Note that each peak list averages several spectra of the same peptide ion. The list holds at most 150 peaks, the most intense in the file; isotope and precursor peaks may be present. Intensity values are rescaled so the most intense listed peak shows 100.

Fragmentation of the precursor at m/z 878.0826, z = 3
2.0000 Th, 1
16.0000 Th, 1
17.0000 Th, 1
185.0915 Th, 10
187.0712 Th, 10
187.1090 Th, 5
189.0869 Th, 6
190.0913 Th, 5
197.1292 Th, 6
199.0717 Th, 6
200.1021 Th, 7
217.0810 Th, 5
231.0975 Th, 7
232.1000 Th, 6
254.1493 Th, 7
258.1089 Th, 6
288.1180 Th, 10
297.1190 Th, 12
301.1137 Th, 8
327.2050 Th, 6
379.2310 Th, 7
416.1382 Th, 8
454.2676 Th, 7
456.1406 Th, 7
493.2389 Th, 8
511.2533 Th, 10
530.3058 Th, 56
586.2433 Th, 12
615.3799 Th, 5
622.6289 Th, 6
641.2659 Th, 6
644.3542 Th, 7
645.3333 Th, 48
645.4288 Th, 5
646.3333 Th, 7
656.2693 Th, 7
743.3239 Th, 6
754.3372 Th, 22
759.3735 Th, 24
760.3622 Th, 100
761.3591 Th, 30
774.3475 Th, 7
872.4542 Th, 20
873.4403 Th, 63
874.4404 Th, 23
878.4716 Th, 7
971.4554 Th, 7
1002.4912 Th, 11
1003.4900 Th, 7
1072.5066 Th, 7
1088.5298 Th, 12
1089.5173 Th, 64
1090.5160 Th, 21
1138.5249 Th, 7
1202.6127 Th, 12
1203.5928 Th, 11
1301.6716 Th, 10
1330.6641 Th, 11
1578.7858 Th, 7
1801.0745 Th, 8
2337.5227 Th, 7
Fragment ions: {"530.3058": "y4", "645.3333": "y5 +N[Deamidated]", "760.3622": "y6 +N[Deamidated]", "873.4403": "y7 +I", "1002.4912": "y8 +E", "1089.5173": "y9 +S", "1202.6127": "y10 +L", "1330.6641": "y12 +GA", "187.0712": "b2 +N[Deamidated]A", "301.1137": "b3 +N", "416.1382": "b4 +D", "586.2433": "b6 +GI", "971.4554": "b10", "1072.5066": "b11 +T", "743.3239": "y6-17", "493.2389": "y8-17^2", "456.1406": "b5-17", "656.2693": "b7-17", "754.3372": "b8-18", "187.1090": "internal SV", "189.0869": "internal SE-28", "199.0717": "internal SE-18", "200.1021": "internal AQ", "217.0810": "internal SE", "231.0975": "internal TE", "258.1089": "internal EGA", "288.1180": "internal TEG", "646.3333": "y5 iso1", "761.3591": "y6 iso1", "874.4404": "y7 iso1", "1003.4900": "y8 iso1", "1090.5160": "y9 iso1"}
Proposed peptides:
  N[Deamidated]ANDGISVAQTTEGALSEIN[Deamidated]N[Deamidated]NLQR 0.75
  NAN[Deamidated]DGISVAQTTEGALSEIN[Deamidated]N[Deamidated]NLQR 0.15
  N[Deamidated]ANDGISVAQTTEGALSEIN[Deamidated]NN[Deamidated]LQR 0.05
Too few site-determining ions to place the modification firmly.
Organism: Escherichia coli

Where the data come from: The sample was taken from Escherichia coli. Fragmentation method: HCD.